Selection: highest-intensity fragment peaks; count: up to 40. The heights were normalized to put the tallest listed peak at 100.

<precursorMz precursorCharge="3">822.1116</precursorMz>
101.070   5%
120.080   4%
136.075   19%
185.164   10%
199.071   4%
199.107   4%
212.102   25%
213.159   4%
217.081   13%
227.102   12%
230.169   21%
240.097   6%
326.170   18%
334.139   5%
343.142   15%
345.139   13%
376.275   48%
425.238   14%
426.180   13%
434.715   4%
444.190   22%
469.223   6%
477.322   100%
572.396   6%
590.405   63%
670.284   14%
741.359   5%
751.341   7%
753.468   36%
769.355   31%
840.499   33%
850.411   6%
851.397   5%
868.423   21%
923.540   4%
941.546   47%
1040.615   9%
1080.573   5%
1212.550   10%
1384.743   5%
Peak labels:
immonium Q: 101.070
immonium Y: 136.075
a2: 185.164
internal SE-H2O: 199.071
internal TP: 199.107
internal PN: 212.102
b2: 213.159
internal SE: 217.081
internal PE: 227.102
whole tag: 230.169
internal PEV: 326.170
internal PNM: 343.142
internal SEQ: 345.139
y1: 376.275
internal PEVV: 425.238
internal PNMT: 444.190
y2: 477.322
y3-H2O: 572.396
y3: 590.405
internal PNMTPE: 670.284
y4: 753.468
y5: 840.499
y6-H2O: 923.540
y6: 941.546
y7: 1040.615
b10: 1080.573
y10: 1384.743
Rank 1: LVPNMTPEVVSEQVTSYLTK[TMT6plex]
Chance of being right: 0.90
Mods: a TMT 6/10/11-plex tag on K20 | Calculated mass: 2463.3134 Da | Error: -0.2 ppm | From protein: Cytosolic non-specific dipeptidase (CNDP2, A0ABI7X4T6) | Residues: 344-363 | Species: Felis catus | Observed mass: 2463.313 Da

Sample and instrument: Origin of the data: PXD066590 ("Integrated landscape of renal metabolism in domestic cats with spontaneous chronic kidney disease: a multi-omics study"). Origin (species): Felis catus. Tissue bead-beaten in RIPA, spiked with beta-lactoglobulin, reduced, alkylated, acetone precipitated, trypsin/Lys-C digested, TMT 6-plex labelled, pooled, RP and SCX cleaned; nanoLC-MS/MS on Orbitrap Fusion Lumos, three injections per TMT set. The sample: material: kidney cortex. Protein cleavage by trypsin. Which instrument? Orbitrap Fusion Lumos.